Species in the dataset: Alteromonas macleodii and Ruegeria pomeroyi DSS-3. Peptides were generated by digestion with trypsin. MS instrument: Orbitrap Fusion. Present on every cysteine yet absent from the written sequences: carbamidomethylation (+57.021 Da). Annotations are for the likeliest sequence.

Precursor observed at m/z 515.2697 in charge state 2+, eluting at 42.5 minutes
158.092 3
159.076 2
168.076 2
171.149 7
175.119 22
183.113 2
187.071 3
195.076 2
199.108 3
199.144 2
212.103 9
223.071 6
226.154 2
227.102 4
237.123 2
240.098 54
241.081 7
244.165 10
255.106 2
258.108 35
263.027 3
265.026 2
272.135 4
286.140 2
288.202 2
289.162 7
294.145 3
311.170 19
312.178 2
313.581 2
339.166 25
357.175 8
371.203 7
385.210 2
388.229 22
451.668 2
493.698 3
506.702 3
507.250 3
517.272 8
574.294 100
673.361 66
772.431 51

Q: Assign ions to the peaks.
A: y1 +R (175.119), y2 +N (289.162), y3 +V (388.229), y4 +E (517.272), y5 +G (574.294), y6 +V (673.361), y7 +V (772.431), b2 +EQ (258.108), b3 +V (357.175), y1-NH3 (158.092), y2-NH3 (272.135), y3-NH3 (371.203), b2-H2O (240.098), b2-NH3 (241.081), b3-H2O (339.166), internal GE-CO (159.076), internal VV-CO (171.149), internal GE (187.071), internal VV (199.144), internal VGE (286.140), internal VVGE (385.210)

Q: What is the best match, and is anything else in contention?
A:
  EQVVGEVNR, confident, 99%

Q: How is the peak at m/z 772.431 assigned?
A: The ion y7 gives the peak at m/z 772.431; it corresponds to the last 7 residues (VVGEVNR), charge 1+.

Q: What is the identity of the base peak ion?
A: At m/z 574.294: y5, corresponding to the last 5 residues (GEVNR), charge 1+.

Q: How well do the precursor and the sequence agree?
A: The deviation from the calculated m/z of 515.2698 is -0.2 ppm.